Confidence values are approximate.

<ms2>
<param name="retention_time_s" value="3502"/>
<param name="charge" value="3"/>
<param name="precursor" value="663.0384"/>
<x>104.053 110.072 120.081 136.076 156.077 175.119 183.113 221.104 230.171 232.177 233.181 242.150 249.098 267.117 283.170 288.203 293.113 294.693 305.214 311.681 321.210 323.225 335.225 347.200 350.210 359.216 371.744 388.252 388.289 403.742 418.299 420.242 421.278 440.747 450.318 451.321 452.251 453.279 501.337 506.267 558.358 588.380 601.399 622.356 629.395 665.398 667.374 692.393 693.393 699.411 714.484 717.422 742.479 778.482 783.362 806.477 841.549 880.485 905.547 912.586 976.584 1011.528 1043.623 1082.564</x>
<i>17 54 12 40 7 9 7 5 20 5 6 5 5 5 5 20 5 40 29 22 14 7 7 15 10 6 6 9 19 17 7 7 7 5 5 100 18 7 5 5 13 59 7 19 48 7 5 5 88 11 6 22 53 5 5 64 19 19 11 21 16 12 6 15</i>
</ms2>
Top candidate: (tmtpro)-M(ox)LGALVAMYEHK(tmtpro), confident
Modifications: a TMTpro tag on the N-terminus, oxidation on M1 and a TMTpro tag on K12 | Theoretical neutral mass: 1986.0928 Da | Error: +0.3 ppm | Share of listed intensity explained: 75% | Bond coverage: 10 of 11 | Protein's organism: Homo sapiens | Cleavage: one end was not made by the enzyme
Annotated peaks: 451.321 -> y1, 693.393 -> b4, 806.477 -> b5, 588.380 -> y2, 110.072 -> immonium H, 742.479 -> b5-CH4SO, 629.395 -> b4-CH4SO, 136.076 -> immonium Y, 294.693 -> y2^2, 305.214 -> intact tag, 717.422 -> y3, 912.586 -> b7-CH4SO, 622.356 -> b3, 880.485 -> y4, 841.549 -> b6-CH4SO, 452.251 -> b1, 104.053 -> immonium M, 976.584 -> b7, 1082.564 -> y6, 558.358 -> b3-CH4SO, 1011.528 -> y5, 905.547 -> b6, 699.411 -> y3-H2O, 350.210 -> y3-H2O^2, 665.398 -> a4, 359.216 -> y3^2, 1043.623 -> b8-CH4SO, 501.337 -> b2-CH4SO, 440.747 -> y4^2, 778.482 -> a5, 242.150 -> int(LGA), 293.113 -> int(YE), 506.267 -> y5^2

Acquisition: The sample was obtained from Homo sapiens. Experimental condition: strain: PC3; fraction: 18. Protease for the digest: trypsin. Setup: Q Exactive, HCD.